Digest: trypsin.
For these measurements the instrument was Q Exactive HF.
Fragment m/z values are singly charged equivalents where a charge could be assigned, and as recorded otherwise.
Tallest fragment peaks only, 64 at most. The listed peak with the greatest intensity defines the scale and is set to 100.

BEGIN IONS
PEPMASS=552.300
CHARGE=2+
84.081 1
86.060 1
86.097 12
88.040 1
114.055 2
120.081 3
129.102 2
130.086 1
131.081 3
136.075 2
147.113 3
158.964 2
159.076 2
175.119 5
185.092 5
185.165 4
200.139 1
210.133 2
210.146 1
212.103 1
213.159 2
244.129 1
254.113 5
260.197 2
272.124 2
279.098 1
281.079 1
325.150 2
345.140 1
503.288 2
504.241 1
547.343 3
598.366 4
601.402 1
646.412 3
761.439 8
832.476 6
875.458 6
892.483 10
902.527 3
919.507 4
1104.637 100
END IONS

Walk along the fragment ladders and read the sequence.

The neutral mass of the precursor (m/z 552.300, 2+) is 1102.585 Da.

y ions in order from the C-terminus, measured from water plus a proton (19.018):
y1 147.113: +128.095 = K
y2 260.197: +113.084 = L/I
y ion 547.343: +287.146 = possibly M + R, or T + W
y ion 646.412: +99.069 = V
y ion 761.439: +115.027 = D
y ion 832.476: +71.037 = A
y ion 919.507: +87.031 = S
From the last y ion to the whole peptide (MH+): 184.09 = possibly P + S

Series: b; read from: N-terminus; start: a proton (1.007):
b1 114.055: +113.048 = A with the terminal +42.01
b2 185.092: +71.037 = A
b3 272.124: +87.032 = S

Together the steps give [Acetyl]-AASADV{287.146}LK, with each open stretch written as its mass. L stands for leucine or isoleucine, which have the same mass.

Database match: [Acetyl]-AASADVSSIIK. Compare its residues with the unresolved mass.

287.146: SSI, 287.148 by calculation
The whole peptide comes to 1102.587 Da, against 1102.585 measured.

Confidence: almost certain, 99%
Ion assignments: 147.113 = y1+, 260.197 = y2+, 547.343 = y5+, 646.412 = y6+, 761.439 = y7+, 832.476 = y8+, 919.507 = y9+, 114.055 = b1+, 185.092 = b2+, 272.124 = b3+, 129.102 = y1-H2O+, 130.086 = y1-NH3+, 254.113 = b3-H2O+, 325.150 = b4-H2O+, 86.060 = a1+, 244.129 = a3+, 345.140 = ASAD internal, 84.081 = immonium K-NH3, 86.097 = immonium L/I, 88.040 = immonium D